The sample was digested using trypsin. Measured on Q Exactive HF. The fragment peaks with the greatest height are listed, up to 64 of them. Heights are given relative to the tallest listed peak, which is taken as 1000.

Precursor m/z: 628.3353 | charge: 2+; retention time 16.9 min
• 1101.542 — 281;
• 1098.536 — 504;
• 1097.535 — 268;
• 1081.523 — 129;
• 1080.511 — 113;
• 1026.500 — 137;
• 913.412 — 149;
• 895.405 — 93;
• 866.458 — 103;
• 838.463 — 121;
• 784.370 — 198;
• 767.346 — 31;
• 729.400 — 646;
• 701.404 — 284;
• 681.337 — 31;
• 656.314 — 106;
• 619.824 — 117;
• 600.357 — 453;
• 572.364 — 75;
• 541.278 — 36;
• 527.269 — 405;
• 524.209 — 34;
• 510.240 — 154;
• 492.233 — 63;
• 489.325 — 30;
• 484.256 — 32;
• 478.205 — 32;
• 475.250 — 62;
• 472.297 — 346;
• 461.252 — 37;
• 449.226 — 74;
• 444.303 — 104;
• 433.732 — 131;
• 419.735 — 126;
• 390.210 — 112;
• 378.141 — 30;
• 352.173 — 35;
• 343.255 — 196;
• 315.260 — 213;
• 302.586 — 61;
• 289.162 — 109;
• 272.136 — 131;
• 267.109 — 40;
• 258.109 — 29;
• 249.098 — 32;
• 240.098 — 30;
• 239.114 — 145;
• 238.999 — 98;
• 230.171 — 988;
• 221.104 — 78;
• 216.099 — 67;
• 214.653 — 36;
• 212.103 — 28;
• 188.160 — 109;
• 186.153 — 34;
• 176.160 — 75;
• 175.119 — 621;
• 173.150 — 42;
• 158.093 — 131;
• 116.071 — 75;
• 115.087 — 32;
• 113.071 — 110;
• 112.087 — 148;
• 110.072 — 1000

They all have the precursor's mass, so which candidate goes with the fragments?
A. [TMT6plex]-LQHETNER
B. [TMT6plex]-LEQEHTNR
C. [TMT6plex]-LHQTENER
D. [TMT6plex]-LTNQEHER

Best fit: B

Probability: 99%
Fragment matches: 110.072 is imm. H; 230.171 is whole tag; 729.400 is b(4); 175.119 is y(1); 600.357 is b(3); 527.269 is y(4); 472.297 is b(2); 701.404 is a(4); 315.260 is a(1); 784.370 is y(6); 343.255 is b(1); 510.240 is y(4)-NH3; 913.412 is y(7); 112.087 is imm. R-NH3; 239.114 is internal-HT; 433.732 is b(5)(2+); 158.093 is y(1)-NH3; 272.136 is y(2)-NH3; 838.463 is a(5); 619.824 is parent-NH3(2+); 390.210 is y(3); 289.162 is y(2); 656.314 is y(5); 444.303 is a(2); 866.458 is b(5); 895.405 is y(7)-H2O; 221.104 is internal-HT-H2O; 572.364 is a(3); 216.099 is internal-TN; 475.250 is b(6)-H2O(2+); 267.109 is internal-EH; 541.278 is b(7)(2+); 524.209 is internal-EQEH; 484.256 is b(6)(2+); 249.098 is internal-EH-H2O; 767.346 is y(6)-NH3; 240.098 is internal-EQ-H2O; 258.109 is internal-EQ